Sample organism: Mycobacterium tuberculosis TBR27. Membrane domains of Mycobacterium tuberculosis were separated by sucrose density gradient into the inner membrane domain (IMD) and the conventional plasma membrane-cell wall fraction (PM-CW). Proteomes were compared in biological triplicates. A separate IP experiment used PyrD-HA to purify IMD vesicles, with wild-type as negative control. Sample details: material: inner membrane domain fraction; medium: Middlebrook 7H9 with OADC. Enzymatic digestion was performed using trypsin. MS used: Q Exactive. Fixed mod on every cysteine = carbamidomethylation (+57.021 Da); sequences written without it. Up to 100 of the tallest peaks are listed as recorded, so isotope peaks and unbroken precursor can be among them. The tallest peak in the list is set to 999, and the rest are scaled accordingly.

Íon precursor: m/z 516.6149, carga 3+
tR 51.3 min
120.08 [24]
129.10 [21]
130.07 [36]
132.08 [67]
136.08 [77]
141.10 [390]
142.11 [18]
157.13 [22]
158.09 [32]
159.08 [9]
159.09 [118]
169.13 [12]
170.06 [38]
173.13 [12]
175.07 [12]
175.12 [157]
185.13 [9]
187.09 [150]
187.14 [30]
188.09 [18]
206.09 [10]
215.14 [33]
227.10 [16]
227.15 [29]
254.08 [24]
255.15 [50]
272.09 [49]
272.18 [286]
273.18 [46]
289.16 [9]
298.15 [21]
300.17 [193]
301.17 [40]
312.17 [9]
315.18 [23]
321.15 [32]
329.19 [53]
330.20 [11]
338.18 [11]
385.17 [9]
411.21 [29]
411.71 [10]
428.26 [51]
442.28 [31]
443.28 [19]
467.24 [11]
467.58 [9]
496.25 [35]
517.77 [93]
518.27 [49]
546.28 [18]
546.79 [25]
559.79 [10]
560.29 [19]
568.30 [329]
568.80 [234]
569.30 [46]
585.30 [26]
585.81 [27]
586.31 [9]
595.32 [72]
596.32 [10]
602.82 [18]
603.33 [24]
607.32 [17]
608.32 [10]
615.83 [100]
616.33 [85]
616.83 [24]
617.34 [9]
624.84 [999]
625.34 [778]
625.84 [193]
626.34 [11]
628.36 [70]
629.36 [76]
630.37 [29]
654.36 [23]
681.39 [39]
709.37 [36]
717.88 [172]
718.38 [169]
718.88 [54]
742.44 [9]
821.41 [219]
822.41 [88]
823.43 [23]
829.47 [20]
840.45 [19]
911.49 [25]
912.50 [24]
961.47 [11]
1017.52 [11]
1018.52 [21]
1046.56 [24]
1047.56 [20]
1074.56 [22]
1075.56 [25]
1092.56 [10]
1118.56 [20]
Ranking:
1) LWLTGRPEVSAYR, 99%
PTMs: none; Theoretical neutral mass: 1546.8256 Da; Precursor mass error: -1.8 ppm; Matched intensity: 71%; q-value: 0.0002; Protein match: Putative 3-methyladenine DNA glycosylase (Rv1688, P9WJP7); Protein positions: 179-191; Protein's organism: Mycobacterium tuberculosis; Observed mass: 1546.823 Da; Stretches of unproven order: T4-R6, P7-E8, S10-A11
Annotated peaks:
136.08	Y immonium
158.09	y1-NH3
159.08	int TG
159.09	W immonium
175.12	y1
187.14	int LT-CO
215.14	int LT
227.10	int PE
272.18	a2
273.18	a2 iso1
289.16	y5-H2O++
300.17	b2
301.17	b2 iso1
315.18	int TGR
321.15	y2-NH3
338.18	y2
411.21	y7++
411.71	y7++ iso1
428.26	int LTGR
496.25	y4
568.30	y10++
568.80	y10++ iso1
569.30	y10++ iso2
595.32	y5
596.32	y5 iso1
615.83	y11-H2O++
616.33	y11-H2O++ iso1
616.83	y11-H2O++ iso2
617.34	y11-H2O++ iso3
624.84	y11++
625.34	y11++ iso1
625.84	y11++ iso2
626.34	y11++ iso3
717.88	y12++
718.38	y12++ iso1
718.88	y12++ iso2
821.41	y7
822.41	y7 iso1
823.43	y7 iso2
1017.52	y9-NH3
1118.56	y10-NH3